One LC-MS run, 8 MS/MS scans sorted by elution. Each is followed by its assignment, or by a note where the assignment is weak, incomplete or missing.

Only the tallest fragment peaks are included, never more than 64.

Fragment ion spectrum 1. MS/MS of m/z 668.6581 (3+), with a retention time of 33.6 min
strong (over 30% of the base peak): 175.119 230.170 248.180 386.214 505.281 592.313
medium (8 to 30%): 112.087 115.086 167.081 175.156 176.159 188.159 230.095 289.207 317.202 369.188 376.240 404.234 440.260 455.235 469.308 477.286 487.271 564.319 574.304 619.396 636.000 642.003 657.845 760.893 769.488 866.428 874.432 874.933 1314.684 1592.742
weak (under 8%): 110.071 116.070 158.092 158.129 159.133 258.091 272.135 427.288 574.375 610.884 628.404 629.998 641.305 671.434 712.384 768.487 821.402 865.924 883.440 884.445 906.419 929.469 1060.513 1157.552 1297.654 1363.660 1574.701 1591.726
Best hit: (+229.16)-SSTSPC(+57.02)GTSK(+229.16)S(+79.97)PNR
Reliability: 95%
Fragment assignments:
mz,ion
112.087,R-NH3 immonium
158.092,y1-NH3
175.119,y1
230.095,internal PC(+57.02)-CO
230.170,intact tag
258.091,internal PC(+57.02)
272.135,y2-NH3
289.207,a1
317.202,b1
369.188,y3-NH3
376.240,a2
386.214,y3
404.234,b2
455.235,y4-H3PO4
477.286,a3
487.271,b3-H2O
505.281,b3
564.319,a4
574.304,b4-H2O
592.313,b4
636.000,p-H3PO4 3+
657.845,y10-H3PO4 2+
760.893,b11-H3PO4 2+
906.419,b7
1314.684,y10-H3PO4

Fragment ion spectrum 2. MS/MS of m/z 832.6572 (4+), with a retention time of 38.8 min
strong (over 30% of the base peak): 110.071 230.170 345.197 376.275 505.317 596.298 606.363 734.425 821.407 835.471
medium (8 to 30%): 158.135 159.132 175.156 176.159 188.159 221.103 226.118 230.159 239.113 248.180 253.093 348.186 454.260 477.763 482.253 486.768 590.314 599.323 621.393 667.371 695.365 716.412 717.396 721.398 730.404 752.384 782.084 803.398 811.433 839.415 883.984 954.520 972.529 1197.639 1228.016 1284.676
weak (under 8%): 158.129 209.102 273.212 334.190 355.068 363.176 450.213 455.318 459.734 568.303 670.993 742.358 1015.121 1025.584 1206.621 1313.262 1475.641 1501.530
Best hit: (+229.16)-DHNVGSPPK(+229.16)S(+79.97)PTHAS(+79.97)PQHTQTEK(+229.16)
Reliability: 30%
Close rivals: (+229.16)-DHNVGSPPK(+229.16)S(+79.97)PT(+79.97)HASPQHTQTEK(+229.16) [30%]; (+229.16)-DHNVGS(+79.97)PPK(+229.16)SPTHAS(+79.97)PQHTQTEK(+229.16) [15%]; (+229.16)-DHNVGS(+79.97)PPK(+229.16)SPT(+79.97)HASPQHTQTEK(+229.16) [15%]
Same sequence; the site is what is uncertain.
Fragment assignments (top candidate):
mz,ion
110.071,H immonium
209.102,internal HA
221.103,internal TH-H2O
226.118,internal PQ
230.170,intact tag
239.113,internal TH
345.197,b1
348.186,b4 2+
363.176,internal PQH
376.275,y1
454.260,a2
455.318,internal PK(+229.16)
459.734,b7-H2O 2+
477.763,y6-H2O 2+
482.253,b2
486.768,y6 2+
505.317,y2
568.303,a3
590.314,y8-H2O 2+
596.298,b3
599.323,y8 2+
606.363,y3
667.371,a4
695.365,b4
716.412,y4-H2O
717.396,y4-NH3
730.404,b10-H3PO4 2+
734.425,y4
752.384,b5
821.407,b6-H2O
835.471,y5
839.415,b6
954.520,y6-H2O
972.529,y6
1197.639,y8

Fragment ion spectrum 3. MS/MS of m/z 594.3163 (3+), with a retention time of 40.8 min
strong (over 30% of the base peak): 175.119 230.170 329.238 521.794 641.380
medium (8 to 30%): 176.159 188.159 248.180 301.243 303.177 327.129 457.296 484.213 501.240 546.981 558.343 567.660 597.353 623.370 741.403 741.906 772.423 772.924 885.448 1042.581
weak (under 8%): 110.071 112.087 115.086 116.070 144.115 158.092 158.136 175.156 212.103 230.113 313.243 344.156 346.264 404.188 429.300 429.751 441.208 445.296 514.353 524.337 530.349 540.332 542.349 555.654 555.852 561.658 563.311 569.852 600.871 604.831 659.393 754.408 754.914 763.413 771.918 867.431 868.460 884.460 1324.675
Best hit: (+229.16)-VQTT(+79.97)PSK(+229.16)PGGDR
Reliability: 99%
Fragment assignments:
mz,ion
112.087,R-NH3 immonium
158.092,y1-NH3
175.119,y1
212.103,internal PGG
230.113,internal QT
230.170,intact tag
301.243,a1
327.129,internal PGGD
329.238,b1
404.188,y4
429.300,a2
429.751,y6 2+
445.296,internal SK(+229.16)
457.296,b2
484.213,y5-NH3
501.240,y5
521.794,y8 2+
524.337,internal PSK(+229.16)-H2O
530.349,a3
540.332,b3-H2O
542.349,internal PSK(+229.16)
558.343,b3
561.658,p-H3PO4 3+
563.311,y9-H3PO4 2+
641.380,b4-H3PO4
1042.581,y8

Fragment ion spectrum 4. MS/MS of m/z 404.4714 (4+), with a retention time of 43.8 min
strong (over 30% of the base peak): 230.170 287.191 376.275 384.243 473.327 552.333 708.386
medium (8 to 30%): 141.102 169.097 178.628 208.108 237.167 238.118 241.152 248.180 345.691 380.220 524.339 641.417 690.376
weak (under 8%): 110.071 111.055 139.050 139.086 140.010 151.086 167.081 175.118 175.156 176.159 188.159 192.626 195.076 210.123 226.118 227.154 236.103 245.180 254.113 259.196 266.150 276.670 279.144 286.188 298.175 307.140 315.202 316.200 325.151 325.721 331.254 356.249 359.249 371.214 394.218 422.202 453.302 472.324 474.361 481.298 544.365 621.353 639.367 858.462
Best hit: (+229.16)-GPPASS(+79.97)PAPAPK(+229.16)
Reliability: 98%
Fragment assignments:
mz,ion
141.102,internal PA-CO
169.097,internal PA
230.170,intact tag
237.167,y2 2+
259.196,a1
266.150,internal PPA
287.191,b1
356.249,a2
359.249,y1-NH3
376.275,y1
384.243,b2
453.302,a3
473.327,y2
481.298,b3
524.339,a4
544.365,y3
552.333,b4
621.353,b5-H2O
639.367,b5
641.417,y4
708.386,b6-H3PO4

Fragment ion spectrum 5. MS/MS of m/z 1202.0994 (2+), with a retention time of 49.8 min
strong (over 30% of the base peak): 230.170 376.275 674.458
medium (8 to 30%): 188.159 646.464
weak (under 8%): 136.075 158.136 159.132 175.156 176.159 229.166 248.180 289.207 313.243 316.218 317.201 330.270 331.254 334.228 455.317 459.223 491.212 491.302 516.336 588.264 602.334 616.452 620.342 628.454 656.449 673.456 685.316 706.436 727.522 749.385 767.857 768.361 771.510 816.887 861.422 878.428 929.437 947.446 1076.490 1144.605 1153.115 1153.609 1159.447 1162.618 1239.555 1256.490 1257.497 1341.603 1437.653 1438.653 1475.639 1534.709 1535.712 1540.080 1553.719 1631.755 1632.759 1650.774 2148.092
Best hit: (+229.16)-SK(+229.16)PPPTYES(+79.97)EEEDK(+229.16)
Reliability: 98%
Fragment assignments:
mz,ion
136.075,Y immonium
230.170,intact tag
289.207,a1
317.201,b1
376.275,y1
455.317,internal K(+229.16)P
459.223,internal PPTY
491.212,internal PTYE
491.302,y2
588.264,internal PPTYE
602.334,y3-H2O
620.342,y3
646.464,a2
656.449,b2-H2O
674.458,b2
685.316,internal PPPTYE
749.385,y4
767.857,y11-H3PO4 2+
768.361,y11-H3PO4 2+ iso1
771.510,b3
878.428,y5
947.446,y6-H3PO4
1076.490,y7-H3PO4
1153.115,p-H3PO4 2+
1239.555,y8-H3PO4
1437.653,y10-H3PO4
1438.653,y10-H3PO4 iso1
1534.709,y11-H3PO4
1535.712,y11-H3PO4 iso1
1631.755,y12-H3PO4

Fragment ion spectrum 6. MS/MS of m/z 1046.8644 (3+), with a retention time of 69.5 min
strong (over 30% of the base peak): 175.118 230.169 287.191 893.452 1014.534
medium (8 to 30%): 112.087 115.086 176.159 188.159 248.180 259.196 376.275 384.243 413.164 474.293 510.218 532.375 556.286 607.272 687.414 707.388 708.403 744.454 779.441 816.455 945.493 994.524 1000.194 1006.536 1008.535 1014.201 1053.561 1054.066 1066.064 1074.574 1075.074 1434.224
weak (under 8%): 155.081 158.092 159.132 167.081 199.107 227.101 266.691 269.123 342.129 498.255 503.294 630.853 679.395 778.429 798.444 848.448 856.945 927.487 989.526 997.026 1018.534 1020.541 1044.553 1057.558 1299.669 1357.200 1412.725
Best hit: (+229.16)-GPPPEADLPRS(+79.97)PGNLTEREELAGSLAR
Reliability: 90%
Fragment assignments:
mz,ion
112.087,R-NH3 immonium
158.092,y1-NH3
175.118,y1
230.169,intact tag
259.196,a1
269.123,internal PGN
287.191,b1
384.243,b2
413.164,internal PEAD
503.294,y5
510.218,internal PPEAD
607.272,internal PPPEAD
679.395,a5
687.414,y7
707.388,b5
778.429,b6
798.444,y8-H2O
816.455,y8
856.945,y16 2+
893.452,b7
927.487,y9-H2O
945.493,y9
1006.536,b8
1014.201,p-H3PO4 3+
1074.574,y20-H3PO4 2+
1075.074,y20-H3PO4 2+ iso1

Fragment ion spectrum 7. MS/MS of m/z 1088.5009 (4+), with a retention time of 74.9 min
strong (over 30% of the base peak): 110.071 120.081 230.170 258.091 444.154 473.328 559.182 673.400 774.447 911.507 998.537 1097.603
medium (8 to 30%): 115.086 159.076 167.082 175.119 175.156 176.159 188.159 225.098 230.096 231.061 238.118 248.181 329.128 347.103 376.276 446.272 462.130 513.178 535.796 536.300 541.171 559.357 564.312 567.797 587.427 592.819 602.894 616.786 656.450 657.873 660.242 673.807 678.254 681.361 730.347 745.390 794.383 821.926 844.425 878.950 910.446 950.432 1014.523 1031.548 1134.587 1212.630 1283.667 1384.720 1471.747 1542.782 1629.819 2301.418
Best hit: (+229.16)-K(+229.16)S(+79.97)M(+15.99)SEDGGLQESNPC(+57.02)ADDFVSASTADVSHTNLGTIR
Reliability: 60%
Close rivals: (+229.16)-K(+229.16)SM(+15.99)S(+79.97)EDGGLQESNPC(+57.02)ADDFVSASTADVSHTNLGTIR [35%]
Same sequence; the site is what is uncertain.
Fragment assignments (top candidate):
mz,ion
110.071,H immonium
120.081,F immonium
159.076,internal SA
175.119,y1
225.098,internal SH
230.096,internal PC(+57.02)-CO
230.170,intact tag
231.061,internal DD
258.091,internal PC(+57.02)
329.128,internal PC(+57.02)A
347.103,internal C(+57.02)AD
444.154,internal PC(+57.02)AD
446.272,y4
462.130,internal C(+57.02)ADD
559.182,internal PC(+57.02)ADD
559.357,y5
567.797,b6-H3PO4 2+
587.427,b1
616.786,b6 2+
656.450,b2-H3PO4
673.400,y6
673.807,b8 2+
681.361,b9-H3PO4 2+
730.347,b9 2+
745.390,b10-H3PO4 2+
774.447,y7
794.383,b10 2+
910.446,b13-H3PO4 2+
911.507,y8
950.432,b13-H2O 2+
998.537,y9
1097.603,y10
1134.587,b6-H3PO4
1212.630,y11
1283.667,y12
1384.720,y13
1471.747,y14
1542.782,y15
1629.819,y16

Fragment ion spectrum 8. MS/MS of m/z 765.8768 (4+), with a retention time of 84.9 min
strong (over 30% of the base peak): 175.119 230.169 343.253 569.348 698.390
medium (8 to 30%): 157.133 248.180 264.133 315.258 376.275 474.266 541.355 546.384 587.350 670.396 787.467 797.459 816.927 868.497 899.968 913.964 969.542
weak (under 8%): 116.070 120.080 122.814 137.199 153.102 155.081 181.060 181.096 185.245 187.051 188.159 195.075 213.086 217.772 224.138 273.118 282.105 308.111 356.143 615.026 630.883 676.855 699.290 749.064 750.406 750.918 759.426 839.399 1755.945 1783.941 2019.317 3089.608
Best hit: (+229.16)-LPEEVATPT(+79.97)T(+79.97)DEEK(+229.16)DSLIAIDR
Reliability: 80%
Close rivals: (+229.16)-LPEEVAT(+79.97)PT(+79.97)TDEEK(+229.16)DSLIAIDR [10%]; (+229.16)-LPEEVAT(+79.97)PTT(+79.97)DEEK(+229.16)DSLIAIDR [10%]
Same sequence; the site is what is uncertain.
Fragment assignments (top candidate):
mz,ion
175.119,y1
230.169,intact tag
273.118,y2-NH3
315.258,a1
343.253,b1
356.143,internal PEE
474.266,y4
541.355,a3
569.348,b3
587.350,y5
670.396,a4
698.390,b4
759.426,y11 2+
787.467,y7
797.459,b5
816.927,y12 2+
868.497,b6
969.542,b7

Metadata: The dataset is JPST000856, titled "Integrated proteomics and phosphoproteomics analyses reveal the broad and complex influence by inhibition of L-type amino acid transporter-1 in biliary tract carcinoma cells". Sample: Homo sapiens. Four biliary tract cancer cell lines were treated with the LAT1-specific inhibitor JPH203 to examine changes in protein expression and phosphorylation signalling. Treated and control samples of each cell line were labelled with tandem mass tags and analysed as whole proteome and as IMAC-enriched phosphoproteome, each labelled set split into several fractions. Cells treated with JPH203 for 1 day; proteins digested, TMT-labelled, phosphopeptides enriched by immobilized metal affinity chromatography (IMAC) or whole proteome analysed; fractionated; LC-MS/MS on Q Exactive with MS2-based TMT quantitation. Sample details: strain: KKU-100; material: biliary tract cancer cells; extract: IMAC phosphopeptide enrichment. The proteins underwent trypsin digestion. Note that the instrument was Q Exactive.